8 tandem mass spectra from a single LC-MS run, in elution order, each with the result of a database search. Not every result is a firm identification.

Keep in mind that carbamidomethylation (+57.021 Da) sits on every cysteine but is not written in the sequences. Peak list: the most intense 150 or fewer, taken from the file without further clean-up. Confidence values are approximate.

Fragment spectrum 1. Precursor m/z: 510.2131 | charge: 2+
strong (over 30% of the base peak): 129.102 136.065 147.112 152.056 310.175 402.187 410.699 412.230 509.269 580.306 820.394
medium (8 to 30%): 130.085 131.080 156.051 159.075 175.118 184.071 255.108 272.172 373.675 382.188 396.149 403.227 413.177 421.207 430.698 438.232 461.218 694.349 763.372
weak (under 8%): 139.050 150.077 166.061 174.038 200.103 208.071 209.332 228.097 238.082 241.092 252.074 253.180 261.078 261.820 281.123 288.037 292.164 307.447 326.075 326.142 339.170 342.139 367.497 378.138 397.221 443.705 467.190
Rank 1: TGS[Phospho]NAAQYK, high
Backbone bonds with an ion: 6 of 8; Order not shown by the fragments: T1-G2
Peak annotations: {"147.11": "y1 +K", "310.18": "y2 +Y", "438.23": "y3 +Q", "580.31": "y5 +AA", "694.35": "y6 +N", "159.08": "b2 +TG", "326.08": "b3 +S[Phospho]", "129.10": "y1-H2O", "130.09": "y1-NH3", "292.16": "y2-H2O", "421.21": "y3-NH3", "763.37": "y7-H3PO4", "382.19": "y7-H3PO4++", "820.39": "y8-H3PO4", "410.70": "y8-H3PO4++", "228.10": "b3-H3PO4", "342.14": "b4-H3PO4", "413.18": "b5-H3PO4", "131.08": "a2", "461.22": "parent-H3PO4++", "200.10": "int(AQ)"}

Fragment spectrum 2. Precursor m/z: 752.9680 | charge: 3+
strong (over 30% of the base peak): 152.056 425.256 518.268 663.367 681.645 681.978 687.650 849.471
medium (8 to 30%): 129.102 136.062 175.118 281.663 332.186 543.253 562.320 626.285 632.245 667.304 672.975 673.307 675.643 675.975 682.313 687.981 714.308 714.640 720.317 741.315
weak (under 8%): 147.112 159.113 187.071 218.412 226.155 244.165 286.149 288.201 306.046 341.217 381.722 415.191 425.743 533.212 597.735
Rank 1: REEQT[Phospho]DTS[Phospho]DGESVTHHIR, medium; else REEQT[Phospho]DT[Phospho]SDGESVTHHIR, very low
Peak annotations (first sequence): {"175.12": "y1 +R", "288.20": "y2 +I", "425.26": "y3 +H", "562.32": "y4 +H", "281.66": "y4++", "663.37": "y5 +T", "332.19": "y5++", "381.72": "y6++ +V", "849.47": "y7 +S", "518.27": "y9++ +GE", "286.15": "b2 +RE", "415.19": "b3 +E", "543.25": "b4 +Q", "626.29": "b5-H3PO4", "741.32": "b6-H3PO4", "187.07": "int(GE)"}

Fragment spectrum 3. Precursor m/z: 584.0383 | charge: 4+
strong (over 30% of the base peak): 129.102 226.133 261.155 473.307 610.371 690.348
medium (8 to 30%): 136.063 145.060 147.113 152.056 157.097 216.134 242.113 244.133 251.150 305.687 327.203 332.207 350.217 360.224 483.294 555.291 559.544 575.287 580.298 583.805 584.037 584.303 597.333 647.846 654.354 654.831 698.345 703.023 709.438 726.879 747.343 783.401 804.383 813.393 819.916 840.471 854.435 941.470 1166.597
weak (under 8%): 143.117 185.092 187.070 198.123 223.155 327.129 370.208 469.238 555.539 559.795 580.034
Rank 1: KPSGLNGEASKS[Phospho]QEMVHLVNK, fairly high
Backbone bonds with an ion: 15 of 20; Order not shown by the fragments: K1-S3, K11-E14
Peak annotations: {"147.11": "y1 +K", "261.16": "y2 +N", "360.22": "y3 +V", "473.31": "y4 +L", "610.37": "y5 +H", "305.69": "y5++", "709.44": "y6 +V", "840.47": "y7 +M", "157.10": "b3++ +KPS", "370.21": "b4 +G", "483.29": "b5 +L", "597.33": "b6 +N", "654.35": "b7 +G", "783.40": "b8 +E", "854.44": "b9 +A", "941.47": "b10 +S", "747.34": "b14++", "129.10": "y1-H2O", "244.13": "y2-NH3", "1166.60": "y10-H3PO4", "647.85": "y11-H3PO4++", "726.88": "y13-H3PO4++", "819.92": "y15-H3PO4++", "580.30": "b6-NH3", "698.35": "b14-H3PO4++", "813.39": "b16-H3PO4++", "559.54": "parent-H3PO4++++", "584.04": "parent++++", "145.06": "int(SG)", "185.09": "int(PS)", "187.07": "int(GE)", "198.12": "int(SK-H2O)", "216.13": "int(SK)", "223.16": "int(HL-CO)", "242.11": "int(PSG)", "251.15": "int(HL)", "327.20": "int(LVN)", "350.22": "int(VHL)", "469.24": "int(PSGLN)", "559.80": "parent-H3PO4++++ isotope"}

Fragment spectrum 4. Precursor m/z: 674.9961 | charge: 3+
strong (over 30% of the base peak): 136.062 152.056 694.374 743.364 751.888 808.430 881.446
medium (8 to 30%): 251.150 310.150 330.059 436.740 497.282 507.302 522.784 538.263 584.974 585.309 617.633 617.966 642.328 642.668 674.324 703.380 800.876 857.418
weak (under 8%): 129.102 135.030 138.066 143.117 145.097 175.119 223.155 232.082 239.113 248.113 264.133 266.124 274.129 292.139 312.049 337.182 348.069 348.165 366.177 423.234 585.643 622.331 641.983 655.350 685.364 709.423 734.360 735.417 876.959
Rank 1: ATHLDPARLS[Phospho]PESAPGPAR, fairly high
Backbone bonds with an ion: 8 of 18; Order not shown by the fragments: A1-T2, P6-S10, P11-E12, S13-A14, P15-A18
Peak annotations: {"175.12": "y1 +R", "497.28": "y5", "655.35": "y7 +SA", "881.45": "y9 +PE", "743.36": "y14++", "800.88": "y15++ +D", "857.42": "y16++ +L", "617.63": "y17+++ +H", "310.15": "b3 +ATH", "423.23": "b4 +L", "538.26": "b5 +D", "694.37": "y14-H3PO4++", "734.36": "y14-H2O++", "751.89": "y15-H3PO4++", "808.43": "y16-H3PO4++", "876.96": "y17-H3PO4++", "292.14": "b3-H2O", "522.78": "b10-H3PO4++", "145.10": "a2", "223.16": "int(HL-CO)", "239.11": "int(TH)", "251.15": "int(HL)", "366.18": "int(HLD)", "617.97": "y17+++ isotope"}

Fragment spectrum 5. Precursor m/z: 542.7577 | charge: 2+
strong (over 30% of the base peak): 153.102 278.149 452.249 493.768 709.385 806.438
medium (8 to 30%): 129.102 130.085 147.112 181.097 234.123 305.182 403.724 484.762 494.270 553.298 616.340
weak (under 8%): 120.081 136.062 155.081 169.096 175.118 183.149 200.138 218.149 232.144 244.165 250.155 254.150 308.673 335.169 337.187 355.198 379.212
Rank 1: T[Phospho]PPGVTFSAK, high
Backbone bonds with an ion: 7 of 9; Order not shown by the fragments: T1-P2, G4-V5
Peak annotations: {"147.11": "y1 +K", "218.15": "y2 +A", "305.18": "y3 +S", "452.25": "y4 +F", "553.30": "y5 +T", "709.39": "y7 +GV", "355.20": "y7++", "806.44": "y8 +P", "403.72": "y8++", "129.10": "y1-H2O", "130.09": "y1-NH3", "200.14": "y2-H2O", "181.10": "b2-H3PO4", "278.15": "b3-H3PO4", "335.17": "b4-H3PO4", "493.77": "parent-H3PO4++", "155.08": "int(PG)", "254.15": "int(PGV)", "120.08": "immonium F", "494.27": "parent-H3PO4++ isotope"}

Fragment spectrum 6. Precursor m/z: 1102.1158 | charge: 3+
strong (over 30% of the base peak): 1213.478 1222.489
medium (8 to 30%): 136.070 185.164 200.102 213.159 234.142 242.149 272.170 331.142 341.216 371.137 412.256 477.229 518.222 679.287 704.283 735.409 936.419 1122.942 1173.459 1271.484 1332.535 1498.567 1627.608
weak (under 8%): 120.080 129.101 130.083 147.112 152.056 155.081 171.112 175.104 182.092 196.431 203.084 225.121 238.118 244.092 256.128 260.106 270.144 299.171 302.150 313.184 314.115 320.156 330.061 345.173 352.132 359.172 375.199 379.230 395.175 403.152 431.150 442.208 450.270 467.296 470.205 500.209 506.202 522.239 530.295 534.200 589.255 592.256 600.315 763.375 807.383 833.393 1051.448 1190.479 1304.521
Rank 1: VLQAMGYPTGFDADIECMS[Phospho]SDEKSDNESK, low; else VLQAMGYPTGFDADIECMSS[Phospho]DEKSDNESK, very low
Peak annotations (first sequence): {"147.11": "y1 +K", "234.14": "y2 +S", "477.23": "y4 +NE", "592.26": "y5 +D", "679.29": "y6 +S", "807.38": "y7 +K", "936.42": "y8 +E", "1051.45": "y9 +D", "1271.48": "y22++", "213.16": "b2 +VL", "341.22": "b3 +Q", "412.26": "b4 +A", "600.32": "b6 +MG", "763.38": "b7 +Y", "129.10": "y1-H2O", "130.08": "y1-NH3", "345.17": "y3-H2O", "331.14": "y6-H2O++", "1498.57": "y13-H3PO4", "1627.61": "y14-H3PO4", "1222.49": "y22-H3PO4++", "1332.54": "y24-H3PO4++", "1304.52": "b23-H2O++", "185.16": "a2", "200.10": "int(QA)", "203.08": "int(AM)", "238.12": "int(PTG-H2O)", "242.15": "int(LQ)", "244.09": "int(NE)", "256.13": "int(PTG)", "260.11": "int(AMG)", "313.18": "int(LQA)", "352.13": "int(MGY)", "518.22": "int(PTGFD)", "534.20": "int(IECM)", "589.26": "int(PTGFDA)", "120.08": "immonium F"}

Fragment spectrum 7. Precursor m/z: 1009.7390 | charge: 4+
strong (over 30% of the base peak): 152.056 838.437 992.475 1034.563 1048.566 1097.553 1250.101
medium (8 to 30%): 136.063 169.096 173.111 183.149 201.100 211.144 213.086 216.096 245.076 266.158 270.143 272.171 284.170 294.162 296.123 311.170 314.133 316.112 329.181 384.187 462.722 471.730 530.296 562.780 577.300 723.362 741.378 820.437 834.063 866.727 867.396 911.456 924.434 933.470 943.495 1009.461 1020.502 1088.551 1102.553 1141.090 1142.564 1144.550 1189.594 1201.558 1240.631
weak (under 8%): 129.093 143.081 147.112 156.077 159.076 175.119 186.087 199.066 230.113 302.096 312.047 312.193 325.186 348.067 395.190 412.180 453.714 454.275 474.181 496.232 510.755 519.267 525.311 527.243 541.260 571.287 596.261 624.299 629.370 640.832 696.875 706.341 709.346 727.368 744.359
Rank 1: QSLPDTVNSLSAAEDEGQPITFAVQVHS[Phospho]PVPSEAGIHK, fairly high
Backbone bonds with an ion: 14 of 37; Order not shown by the fragments: Q1-S2, P4-D5, T6-V7, N8-S11, A12-Q18, P19-I20, T21-H27, P29-V30, P31-E33, G35-I36
Peak annotations: {"147.11": "y1 +K", "284.17": "y2 +H", "454.28": "y4 +GI", "525.31": "y5 +A", "838.44": "y8 +PSE", "1034.56": "y10 +PV", "1201.56": "y11 +S[Phospho]", "992.48": "y18++", "1097.55": "y20++ +PI", "216.10": "b2 +QS", "329.18": "b3 +L", "541.26": "b5 +PD", "741.38": "b7 +TV", "1142.56": "b11", "266.16": "y2-H2O", "1240.63": "y12-H3PO4", "943.50": "y18-H3PO4++", "1048.57": "y20-H3PO4++", "1088.55": "y20-H2O++", "311.17": "b3-H2O", "624.30": "b6-H2O", "723.36": "b7-H2O", "924.43": "b9-H2O", "143.08": "int(AA)", "159.08": "int(SA)", "183.15": "int(LP-CO)", "186.09": "int(GQ)", "211.14": "int(LP)", "213.09": "int(PD)", "230.11": "int(SAA)", "245.08": "int(ED)", "296.12": "int(PDT-H2O)", "302.10": "int(DEG)", "314.13": "int(PDT)", "316.11": "int(AED)", "412.18": "int(EGQP)", "527.24": "int(PDTVN)", "530.30": "int(PITFA)"}

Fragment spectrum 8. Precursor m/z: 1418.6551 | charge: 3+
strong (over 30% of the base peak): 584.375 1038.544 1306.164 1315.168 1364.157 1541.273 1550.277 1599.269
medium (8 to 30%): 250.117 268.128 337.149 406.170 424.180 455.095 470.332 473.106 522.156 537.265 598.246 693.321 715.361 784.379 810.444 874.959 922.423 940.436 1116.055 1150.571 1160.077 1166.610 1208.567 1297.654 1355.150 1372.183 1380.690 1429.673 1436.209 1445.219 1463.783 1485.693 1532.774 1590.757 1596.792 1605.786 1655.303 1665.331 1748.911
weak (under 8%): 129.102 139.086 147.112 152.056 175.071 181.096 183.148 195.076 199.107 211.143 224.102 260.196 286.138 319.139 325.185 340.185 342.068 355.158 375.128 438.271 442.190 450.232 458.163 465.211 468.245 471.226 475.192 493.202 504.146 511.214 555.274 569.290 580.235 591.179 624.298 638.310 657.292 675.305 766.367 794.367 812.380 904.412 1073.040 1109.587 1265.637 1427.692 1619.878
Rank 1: SSS[Phospho]PTSSLTQPIEMPTLSSS[Phospho]PTEERPTVGPGQQDNPLLK, medium; else S[Phospho]SSPTSSLTQPIEMPTLSSS[Phospho]PTEERPTVGPGQQDNPLLK, very low
Peak annotations (first sequence): {"147.11": "y1 +K", "260.20": "y2 +L", "470.33": "y4 +PL", "584.38": "y5 +N", "1109.59": "y10", "1166.61": "y11 +G", "1463.78": "y14 +PTV", "1619.88": "y15 +R", "810.44": "y15++", "1748.91": "y16 +E", "874.96": "y16++", "1038.54": "y19++ +PTE", "175.07": "b2 +SS", "342.07": "b3 +S[Phospho]", "129.10": "y1-H2O", "1073.04": "y20-H3PO4++", "1160.08": "y22-H3PO4++", "1485.69": "y27-H2O++", "1590.76": "y29-H2O++", "1665.33": "y31-H3PO4++", "442.19": "b5-H3PO4", "522.16": "b5-H2O", "268.13": "int(PTS-H2O)", "286.14": "int(PTS)", "325.19": "int(NPL)", "340.19": "int(PIE)", "438.27": "int(NPLL)", "468.25": "int(QPIE)", "471.23": "int(PIEM)"}

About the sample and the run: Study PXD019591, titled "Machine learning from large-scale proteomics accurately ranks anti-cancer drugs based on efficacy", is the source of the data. The sample analysed here came from Homo sapiens. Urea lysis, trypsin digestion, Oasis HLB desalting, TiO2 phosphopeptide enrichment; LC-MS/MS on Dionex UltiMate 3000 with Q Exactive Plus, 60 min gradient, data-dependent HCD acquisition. The sample: material: cancer cell line. Protease: trypsin. The peptides were measured on Q Exactive Plus.